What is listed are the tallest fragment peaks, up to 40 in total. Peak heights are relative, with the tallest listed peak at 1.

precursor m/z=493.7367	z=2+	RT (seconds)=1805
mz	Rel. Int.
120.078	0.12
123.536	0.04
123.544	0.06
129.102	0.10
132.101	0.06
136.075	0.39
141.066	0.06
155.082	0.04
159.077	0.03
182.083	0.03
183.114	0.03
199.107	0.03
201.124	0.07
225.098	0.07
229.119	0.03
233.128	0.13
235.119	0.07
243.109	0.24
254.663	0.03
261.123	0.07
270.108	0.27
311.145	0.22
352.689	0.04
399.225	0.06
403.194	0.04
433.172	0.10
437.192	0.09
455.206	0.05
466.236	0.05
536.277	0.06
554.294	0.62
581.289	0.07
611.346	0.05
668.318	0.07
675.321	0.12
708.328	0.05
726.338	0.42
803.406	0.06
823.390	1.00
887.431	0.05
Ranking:
* YPGDPTISH [0.95]
Mods: none | Chemical formula: C44H63N11O15 | Theoretical neutral mass: 985.4505 Da | Mass error: +8.4 ppm | Bond coverage: 4 of 8 | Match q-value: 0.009 | From protein: G patch domain-containing protein 8 (GPATCH8, Q9UKJ3) | Location: 1233-1241 | Protein's organism: Homo sapiens | Stretches of unproven order: G3-D4, P5-I7, S8-H9
Labelled peaks: 243.11 = y2, 554.29 = y5, 726.34 = y7, 823.39 = y8, 261.12 = b2, 433.17 = b4, 225.10 = y2-18, 536.28 = y5-18, 708.33 = y7-18, 403.19 = y8-18(2+), 233.13 = a2, 155.08 = int PG, 183.11 = int IS-18, 199.11 = int PT, 201.12 = int IS, 270.11 = int PGD, 399.23 = int PTIS, 581.29 = int PGDPTI, 136.08 = imm(Y)

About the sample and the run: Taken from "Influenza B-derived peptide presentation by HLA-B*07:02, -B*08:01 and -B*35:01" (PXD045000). Sample origin: Homo sapiens. Protease treatment was omitted before the peptides were measured. Instrument | Q Exactive.